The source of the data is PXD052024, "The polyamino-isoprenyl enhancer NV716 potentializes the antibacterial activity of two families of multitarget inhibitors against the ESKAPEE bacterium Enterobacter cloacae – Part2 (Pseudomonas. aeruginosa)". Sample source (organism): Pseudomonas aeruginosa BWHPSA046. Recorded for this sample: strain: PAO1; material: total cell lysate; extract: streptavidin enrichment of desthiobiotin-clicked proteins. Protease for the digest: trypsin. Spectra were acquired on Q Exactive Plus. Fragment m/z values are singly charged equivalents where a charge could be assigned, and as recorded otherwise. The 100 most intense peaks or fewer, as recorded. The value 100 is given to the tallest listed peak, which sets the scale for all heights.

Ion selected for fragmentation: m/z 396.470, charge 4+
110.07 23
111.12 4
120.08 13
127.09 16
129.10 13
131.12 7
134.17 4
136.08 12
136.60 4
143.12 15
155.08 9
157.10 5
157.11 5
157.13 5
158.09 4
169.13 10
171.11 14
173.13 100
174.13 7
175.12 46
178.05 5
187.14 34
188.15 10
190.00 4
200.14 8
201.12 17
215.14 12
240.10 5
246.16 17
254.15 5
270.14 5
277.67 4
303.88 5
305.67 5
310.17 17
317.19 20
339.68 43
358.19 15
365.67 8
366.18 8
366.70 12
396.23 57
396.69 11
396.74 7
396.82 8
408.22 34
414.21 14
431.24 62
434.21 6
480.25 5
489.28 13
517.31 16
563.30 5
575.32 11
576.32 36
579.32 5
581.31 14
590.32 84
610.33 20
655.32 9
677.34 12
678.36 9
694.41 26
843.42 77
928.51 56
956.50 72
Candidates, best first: {"[+57.0215]-LGVNHHQIPVNAAR": 0.40, "LGVNHH[+57.0215]QIPVNAAR": 0.25, "LGVNH[+57.0215]HQIPVNAAR": 0.25}
Same sequence; the site is what is uncertain.
Organism: Pseudomonas aeruginosa | Measured neutral mass: 1581.851 Da
Fragment annotation (first sequence): b7 843.42; b8 956.50; y4 431.24; a8 928.51; y1 175.12; immonium H 110.07; y3 317.19; y6-NH3 610.33; y2 246.16; b6²⁺ 358.19; a1 143.12; b1 171.11; y4-NH3 414.21; y12²⁺ 678.36; a2 200.14; y10-NH3²⁺ 563.30; y6-NH3²⁺ 305.67; y1-H2O 157.11; y1-NH3 158.09